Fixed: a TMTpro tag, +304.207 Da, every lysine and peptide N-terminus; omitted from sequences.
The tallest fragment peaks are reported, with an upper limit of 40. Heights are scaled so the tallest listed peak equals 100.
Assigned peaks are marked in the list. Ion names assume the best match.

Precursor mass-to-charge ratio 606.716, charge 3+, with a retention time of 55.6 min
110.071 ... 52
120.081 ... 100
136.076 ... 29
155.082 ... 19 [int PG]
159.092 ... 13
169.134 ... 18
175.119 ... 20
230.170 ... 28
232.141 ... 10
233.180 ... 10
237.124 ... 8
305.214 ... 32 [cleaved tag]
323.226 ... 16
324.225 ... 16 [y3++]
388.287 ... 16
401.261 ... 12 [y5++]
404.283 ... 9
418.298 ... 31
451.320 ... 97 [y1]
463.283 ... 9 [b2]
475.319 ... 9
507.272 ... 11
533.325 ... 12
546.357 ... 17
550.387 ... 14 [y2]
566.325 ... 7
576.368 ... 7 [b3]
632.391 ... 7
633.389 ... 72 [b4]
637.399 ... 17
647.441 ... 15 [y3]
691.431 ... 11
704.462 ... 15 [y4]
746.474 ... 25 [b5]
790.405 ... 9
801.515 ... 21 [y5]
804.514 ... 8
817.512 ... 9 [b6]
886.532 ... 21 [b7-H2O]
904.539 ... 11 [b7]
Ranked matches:
* TGLGLASLPGPVK, probability 0.99
Mods: only the fixed ones; Molecular formula: C71[13C]14H146N16[15N]4O22; Intensity explained: 46%; Bond coverage: 11 of 12; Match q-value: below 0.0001; Source protein: SURP and G-patch domain-containing protein 1 (SUGP1, Q8IWZ8); Residues: 132-144; Organism: Homo sapiens; Neutral mass: 1817.126 Da

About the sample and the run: Source species: Homo sapiens. Sample details: strain: LNCaP; material: nuclear lysate. Enzyme: trypsin. Run on Orbitrap Exploris 480, fragmented with HCD.